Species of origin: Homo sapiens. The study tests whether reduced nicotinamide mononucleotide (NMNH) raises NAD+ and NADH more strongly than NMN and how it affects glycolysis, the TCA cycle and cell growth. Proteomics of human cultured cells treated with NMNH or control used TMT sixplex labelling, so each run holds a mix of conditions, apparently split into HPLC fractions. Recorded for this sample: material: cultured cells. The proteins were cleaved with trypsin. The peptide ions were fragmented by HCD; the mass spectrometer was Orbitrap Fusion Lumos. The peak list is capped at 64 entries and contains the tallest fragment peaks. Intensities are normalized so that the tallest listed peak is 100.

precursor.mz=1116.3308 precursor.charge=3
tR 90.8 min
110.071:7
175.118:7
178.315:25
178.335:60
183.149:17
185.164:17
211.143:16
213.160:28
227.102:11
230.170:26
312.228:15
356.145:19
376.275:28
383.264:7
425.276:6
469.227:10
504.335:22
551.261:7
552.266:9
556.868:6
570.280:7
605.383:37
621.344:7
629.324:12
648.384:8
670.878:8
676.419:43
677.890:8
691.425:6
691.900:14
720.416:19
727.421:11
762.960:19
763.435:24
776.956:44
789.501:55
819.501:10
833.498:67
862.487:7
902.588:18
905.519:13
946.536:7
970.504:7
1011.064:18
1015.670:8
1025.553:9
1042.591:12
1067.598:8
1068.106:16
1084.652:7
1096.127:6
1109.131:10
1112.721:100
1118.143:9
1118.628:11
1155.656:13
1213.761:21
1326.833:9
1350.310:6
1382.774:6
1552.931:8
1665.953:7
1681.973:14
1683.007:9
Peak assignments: 110.07 -> imm. H | 183.15 -> internal LP-CO | 185.16 -> a2+ | 211.14 -> internal LP | 213.16 -> b2+ | 227.10 -> internal PE | 230.17 -> cleaved tag | 312.23 -> b3+ | 356.15 -> internal PEE | 376.28 -> y1+ | 383.26 -> b4+ | 425.28 -> internal LTPL | 469.23 -> internal LPEE | 504.34 -> y2+ | 556.87 -> y8++ | 570.28 -> internal PEELT | 605.38 -> y3+ | 648.38 -> b6+ | 676.42 -> y4+ | 691.90 -> b10++ | 720.42 -> b11++ | 776.96 -> b12++ | 789.50 -> y5+ | 833.50 -> b13++ | 862.49 -> b8+ | 902.59 -> y6+ | 946.54 -> b15++ | 1011.06 -> b16++ | 1015.67 -> y7+ | 1025.55 -> b9+ | 1067.60 -> b17++ | 1068.11 -> b17++ isotope | 1109.13 -> b18-H2O++ | 1112.72 -> y8+ | 1118.14 -> b18++ | 1213.76 -> y9+ | 1326.83 -> y10+ | 1350.31 -> y20++ | 1382.77 -> b10+ | 1552.93 -> b12+ | 1681.97 -> y13+
Best hit: VLVAQHDVYK(tmt)GLLPEELTPLILATQK(tmt) - 99%
Modifications: a TMT 6/10/11-plex tag on K10 and a TMT 6/10/11-plex tag on K26; Molecular formula: C150[13C]8H262N34[15N]2O42; Calculated monoisotopic mass: 3345.9681 Da; Bond coverage: 21 of 25; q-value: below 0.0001; Taxon: Homo sapiens; Neutral mass: 3345.971 Da; Residues the ladder does not order: V1-L2, Q5-H6, D7-V8, P14-E15